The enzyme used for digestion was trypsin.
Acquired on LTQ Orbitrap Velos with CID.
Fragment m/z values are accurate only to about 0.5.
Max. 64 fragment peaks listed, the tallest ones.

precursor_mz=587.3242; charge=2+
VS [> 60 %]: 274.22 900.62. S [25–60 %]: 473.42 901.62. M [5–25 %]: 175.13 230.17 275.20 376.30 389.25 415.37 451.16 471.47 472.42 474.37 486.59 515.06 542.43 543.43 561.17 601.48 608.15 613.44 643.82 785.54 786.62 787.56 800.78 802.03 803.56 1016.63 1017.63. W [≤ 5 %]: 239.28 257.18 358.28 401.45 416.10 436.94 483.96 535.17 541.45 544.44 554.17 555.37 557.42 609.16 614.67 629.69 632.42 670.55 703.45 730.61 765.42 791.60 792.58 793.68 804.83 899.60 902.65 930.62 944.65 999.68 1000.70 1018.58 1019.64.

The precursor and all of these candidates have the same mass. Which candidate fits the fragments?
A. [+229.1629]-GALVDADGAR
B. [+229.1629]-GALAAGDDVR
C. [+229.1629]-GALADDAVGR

Answer: B

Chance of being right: 99%
Fragment matches:
m/z 175.13: y1
m/z 274.22: y2
m/z 358.28: b2
m/z 389.25: y3
m/z 471.47: b3
m/z 542.43: b4
m/z 543.43: b4 M+1
m/z 613.44: b5
m/z 632.42: y6
m/z 670.55: b6
m/z 703.45: y7
m/z 785.54: b7
m/z 786.62: b7 M+1
m/z 900.62: b8
m/z 901.62: b8 M+1
m/z 999.68: b9
m/z 1000.70: b9 M+1